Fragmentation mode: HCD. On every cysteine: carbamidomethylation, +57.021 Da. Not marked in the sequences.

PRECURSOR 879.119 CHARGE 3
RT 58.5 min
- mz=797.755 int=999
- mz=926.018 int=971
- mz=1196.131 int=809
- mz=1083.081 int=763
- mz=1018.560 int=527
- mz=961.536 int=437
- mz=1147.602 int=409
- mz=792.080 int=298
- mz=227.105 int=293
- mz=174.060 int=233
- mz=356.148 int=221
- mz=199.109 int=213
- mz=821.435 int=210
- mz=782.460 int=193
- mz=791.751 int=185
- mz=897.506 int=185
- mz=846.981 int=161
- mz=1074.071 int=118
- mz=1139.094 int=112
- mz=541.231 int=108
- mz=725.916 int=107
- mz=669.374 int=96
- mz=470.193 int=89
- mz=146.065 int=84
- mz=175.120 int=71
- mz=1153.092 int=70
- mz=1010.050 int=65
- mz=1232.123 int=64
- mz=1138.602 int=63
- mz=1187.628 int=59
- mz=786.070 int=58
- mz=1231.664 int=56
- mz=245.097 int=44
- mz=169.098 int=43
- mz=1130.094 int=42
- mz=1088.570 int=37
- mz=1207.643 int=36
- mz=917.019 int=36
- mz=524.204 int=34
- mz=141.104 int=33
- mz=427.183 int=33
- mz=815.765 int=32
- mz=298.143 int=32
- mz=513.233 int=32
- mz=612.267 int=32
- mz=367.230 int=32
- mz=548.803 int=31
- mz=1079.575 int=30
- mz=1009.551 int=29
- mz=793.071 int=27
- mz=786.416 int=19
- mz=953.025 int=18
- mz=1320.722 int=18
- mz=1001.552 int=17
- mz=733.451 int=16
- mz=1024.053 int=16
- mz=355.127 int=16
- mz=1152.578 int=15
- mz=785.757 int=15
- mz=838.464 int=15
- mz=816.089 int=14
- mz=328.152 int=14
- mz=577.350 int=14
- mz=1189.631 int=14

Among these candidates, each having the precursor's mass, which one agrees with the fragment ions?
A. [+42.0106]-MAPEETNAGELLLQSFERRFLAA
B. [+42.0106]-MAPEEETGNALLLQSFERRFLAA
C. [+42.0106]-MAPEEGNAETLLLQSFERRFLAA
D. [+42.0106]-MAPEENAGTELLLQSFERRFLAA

Option: D; peptide: [+42.0106]-MAPEENAGTELLLQSFERRFLAA. Matching b and y ions: 15 for A, 14 for B, 15 for C and 17 for D.

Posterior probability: 0.99
Ions assigned: 141.104 internal AP-CO | 146.065 a1 | 169.098 internal AP | 174.060 b1 | 199.109 internal PE-CO | 227.105 internal PE | 245.097 b2 | 298.143 internal APE | 356.148 internal PEE | 367.230 y6^2 | 427.183 internal APEE | 470.193 internal PEEN | 541.231 internal PEENA | 548.803 y9^2 | 577.350 y5 | 669.374 y11^2 | 725.916 y12^2 | 733.451 y6 | 782.460 y13^2 | 797.755 y21^3 | 821.435 y22^3 | 838.464 y14-NH3^2 | 846.981 y14^2 | 897.506 y15^2 | 917.019 y16-H2O^2 | 926.018 y16^2 | 953.025 y17-NH3^2 | 961.536 y17^2 | 1010.050 y18-NH3^2 | 1018.560 y18^2 | 1074.071 y19-H2O^2 | 1079.575 y9-NH3 | 1083.081 y19^2 | 1138.602 y20-H2O^2 | 1139.094 y20-NH3^2 | 1147.602 y20^2 | 1196.131 y21^2 | 1207.643 y10-NH3 | 1320.722 y11-NH3